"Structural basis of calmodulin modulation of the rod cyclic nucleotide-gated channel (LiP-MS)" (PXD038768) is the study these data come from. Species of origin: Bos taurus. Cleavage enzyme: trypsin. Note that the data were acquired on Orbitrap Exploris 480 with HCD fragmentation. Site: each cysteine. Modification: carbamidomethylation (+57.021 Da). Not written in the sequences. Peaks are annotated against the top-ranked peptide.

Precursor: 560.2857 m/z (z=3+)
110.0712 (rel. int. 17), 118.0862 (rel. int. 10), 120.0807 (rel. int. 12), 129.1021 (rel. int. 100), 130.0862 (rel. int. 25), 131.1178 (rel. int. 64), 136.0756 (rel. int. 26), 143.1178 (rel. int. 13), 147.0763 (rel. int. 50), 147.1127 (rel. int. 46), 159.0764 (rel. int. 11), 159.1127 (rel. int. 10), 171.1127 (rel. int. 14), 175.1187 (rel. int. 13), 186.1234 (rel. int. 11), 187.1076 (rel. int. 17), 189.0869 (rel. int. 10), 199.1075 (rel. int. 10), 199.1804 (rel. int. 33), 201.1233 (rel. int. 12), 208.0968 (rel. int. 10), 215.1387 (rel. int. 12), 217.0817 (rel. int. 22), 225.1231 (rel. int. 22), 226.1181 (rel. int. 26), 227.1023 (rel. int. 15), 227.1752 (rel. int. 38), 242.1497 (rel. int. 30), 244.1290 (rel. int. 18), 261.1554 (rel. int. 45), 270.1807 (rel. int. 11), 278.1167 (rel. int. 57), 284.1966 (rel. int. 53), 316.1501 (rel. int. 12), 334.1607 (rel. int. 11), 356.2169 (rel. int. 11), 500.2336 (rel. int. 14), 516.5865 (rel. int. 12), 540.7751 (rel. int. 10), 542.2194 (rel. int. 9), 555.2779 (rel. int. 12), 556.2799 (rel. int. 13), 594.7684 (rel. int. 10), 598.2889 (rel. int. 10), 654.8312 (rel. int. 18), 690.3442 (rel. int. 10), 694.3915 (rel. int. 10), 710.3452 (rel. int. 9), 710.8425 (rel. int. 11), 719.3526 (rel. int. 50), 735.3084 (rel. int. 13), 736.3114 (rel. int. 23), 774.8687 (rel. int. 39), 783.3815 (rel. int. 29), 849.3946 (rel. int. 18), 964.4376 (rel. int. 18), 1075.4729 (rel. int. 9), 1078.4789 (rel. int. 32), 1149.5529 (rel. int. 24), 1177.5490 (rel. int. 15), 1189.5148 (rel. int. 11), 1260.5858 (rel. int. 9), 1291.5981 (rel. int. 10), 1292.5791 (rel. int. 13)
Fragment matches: y1-H2O 129.10, y1-NH3 130.09, immonium Y 136.08, y1 147.11, b2-NH3 225.12, b2 242.15, y2-NH3 244.13, y2 261.16, y9^2+ 540.78, y10^2+ 598.29, y11^2+ 654.83, y6 690.34, y12-H2O^2+ 710.35, y12-NH3^2+ 710.84, y12^2+ 719.35, y13-NH3^2+ 774.87, y13^2+ 783.38
What it could be:
1. LQEIDRYASENVNK (confidence 0.99)
PTMs: none; Calculated mass: 1677.8322 Da; Backbone bonds with an ion: 8 of 13; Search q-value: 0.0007; Observed mass: 1677.835 Da; Termini: one end was not made by the enzyme; Residues whose order the peaks leave open: R6-A8, S9-V12